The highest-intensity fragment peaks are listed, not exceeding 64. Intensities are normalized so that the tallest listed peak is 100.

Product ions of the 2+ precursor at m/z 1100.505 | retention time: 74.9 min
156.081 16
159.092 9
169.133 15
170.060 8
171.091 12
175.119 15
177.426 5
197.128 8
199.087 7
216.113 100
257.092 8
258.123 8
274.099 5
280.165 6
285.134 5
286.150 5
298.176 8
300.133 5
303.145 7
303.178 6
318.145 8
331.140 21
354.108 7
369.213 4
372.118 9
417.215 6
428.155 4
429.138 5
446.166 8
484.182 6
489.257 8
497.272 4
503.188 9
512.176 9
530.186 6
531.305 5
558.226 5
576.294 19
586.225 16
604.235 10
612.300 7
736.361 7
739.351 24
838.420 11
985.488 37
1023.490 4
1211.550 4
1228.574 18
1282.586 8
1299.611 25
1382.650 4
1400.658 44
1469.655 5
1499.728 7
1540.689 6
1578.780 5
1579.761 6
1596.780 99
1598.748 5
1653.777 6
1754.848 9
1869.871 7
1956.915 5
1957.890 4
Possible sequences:
* (+57.02)-WSDGTPVTAQDFVYSWQR (80%)
Observed mass: 2198.995 Da
Interpreted peaks: 175.119 (y1), 303.178 (y2), 489.257 (y3), 576.294 (y4), 739.351 (y5), 838.420 (y6), 985.488 (y7), 1228.574 (y9), 1299.611 (y10), 1400.658 (y11), 1499.728 (y12), 1596.780 (y13), 1754.848 (y15), 1869.871 (y16), 1956.915 (y17), 331.140 (b2), 446.166 (b3), 503.188 (b4), 604.235 (b5), 286.150 (y2-NH3), 1211.550 (y9-NH3), 1282.586 (y10-NH3), 1382.650 (y11-H2O), 1578.780 (y13-H2O), 1579.761 (y13-NH3), 428.155 (b3-H2O), 586.225 (b5-H2O), 216.113 (a1), 303.145 (a2), 169.133 (internal PV-CO), 197.128 (internal PV), 280.165 (internal TPV-H2O), 298.176 (internal TPV), 369.213 (internal PVTA), 497.272 (internal PVTAQ), 612.300 (internal PVTAQD), 159.092 (immonium W)

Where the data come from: Sample: Escherichia coli. The protease here was trypsin. Note that the data were acquired on Q Exactive with HCD fragmentation.